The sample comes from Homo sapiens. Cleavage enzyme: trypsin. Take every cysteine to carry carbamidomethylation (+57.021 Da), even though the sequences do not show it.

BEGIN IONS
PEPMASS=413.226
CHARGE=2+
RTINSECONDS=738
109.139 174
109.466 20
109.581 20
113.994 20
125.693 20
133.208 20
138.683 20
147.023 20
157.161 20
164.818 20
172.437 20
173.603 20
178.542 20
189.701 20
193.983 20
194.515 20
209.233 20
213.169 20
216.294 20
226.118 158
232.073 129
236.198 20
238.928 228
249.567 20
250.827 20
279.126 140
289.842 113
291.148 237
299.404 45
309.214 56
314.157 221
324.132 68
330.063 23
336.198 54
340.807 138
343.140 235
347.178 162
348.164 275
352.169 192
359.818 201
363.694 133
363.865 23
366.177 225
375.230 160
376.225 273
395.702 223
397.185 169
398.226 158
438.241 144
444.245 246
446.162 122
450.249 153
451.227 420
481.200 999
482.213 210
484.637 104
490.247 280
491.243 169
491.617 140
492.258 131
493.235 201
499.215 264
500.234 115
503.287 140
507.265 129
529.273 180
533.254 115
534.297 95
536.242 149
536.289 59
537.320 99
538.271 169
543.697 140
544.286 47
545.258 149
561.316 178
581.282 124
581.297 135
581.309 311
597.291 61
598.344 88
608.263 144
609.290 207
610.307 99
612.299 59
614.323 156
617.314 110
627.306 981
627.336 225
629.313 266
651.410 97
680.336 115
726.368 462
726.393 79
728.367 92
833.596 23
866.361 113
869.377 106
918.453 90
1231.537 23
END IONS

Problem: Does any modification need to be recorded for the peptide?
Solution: No, none.

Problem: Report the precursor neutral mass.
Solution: From (m/z − 1.00728) × 2 we get 824.437 Da.

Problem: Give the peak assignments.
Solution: 375.230 is y3 +LDK, 490.247 is y4 +D, 627.306 is y5 +H, 314.157 is y5^2+, 726.368 is y6 +V, 363.694 is y6^2+, 336.198 is b3 +VVH, 451.227 is b4 +D, 226.118 is b4^2+, 609.290 is y5-H2O, 366.177 is int(HDL), 481.200 is int(HDLD)

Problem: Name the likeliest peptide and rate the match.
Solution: VVHDLDK 0.85